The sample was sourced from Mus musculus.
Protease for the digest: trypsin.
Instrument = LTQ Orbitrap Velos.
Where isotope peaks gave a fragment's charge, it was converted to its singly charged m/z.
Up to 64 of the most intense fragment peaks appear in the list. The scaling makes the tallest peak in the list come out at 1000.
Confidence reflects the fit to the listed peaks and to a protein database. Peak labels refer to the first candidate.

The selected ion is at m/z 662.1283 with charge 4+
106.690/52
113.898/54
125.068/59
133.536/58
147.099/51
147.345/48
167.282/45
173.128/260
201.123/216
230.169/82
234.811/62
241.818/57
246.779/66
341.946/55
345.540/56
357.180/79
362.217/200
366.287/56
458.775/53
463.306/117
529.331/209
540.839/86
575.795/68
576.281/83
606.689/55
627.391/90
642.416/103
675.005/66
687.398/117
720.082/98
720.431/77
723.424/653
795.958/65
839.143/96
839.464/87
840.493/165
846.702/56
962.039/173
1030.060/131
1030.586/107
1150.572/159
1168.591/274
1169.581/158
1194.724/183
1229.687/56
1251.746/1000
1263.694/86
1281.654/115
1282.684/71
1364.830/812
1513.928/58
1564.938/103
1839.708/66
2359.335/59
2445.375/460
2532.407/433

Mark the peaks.
a2 at 173.128, b2 at 201.123, tag ion at 230.169, b4-H2O at 357.180, y4²⁺ at 362.217, y2 at 463.306, GNK[TMT6plex] internal at 529.331, y5²⁺ at 540.839, b11-H2O²⁺ at 575.795, LGNK[TMT6plex] internal at 642.416, y15³⁺ at 720.082, y4 at 723.424, y11²⁺ at 840.493, b16²⁺ at 962.039, b11-H2O at 1150.572, b11 at 1168.591, y6 at 1194.724, y7 at 1251.746, b12 at 1281.654, y8 at 1364.830, y10 at 1564.938, y18 at 2445.375, y19 at 2532.407

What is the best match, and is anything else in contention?
LSSSIVHEIDSILGNK[TMT6plex]PYSK[TMT6plex], probability 99%

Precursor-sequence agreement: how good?
The error is 0.0 ppm relative to the theoretical m/z of 662.1283.

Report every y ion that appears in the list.
y2, y4, y5, y6, y7, y8, y10, y11, y15, y18 and y19.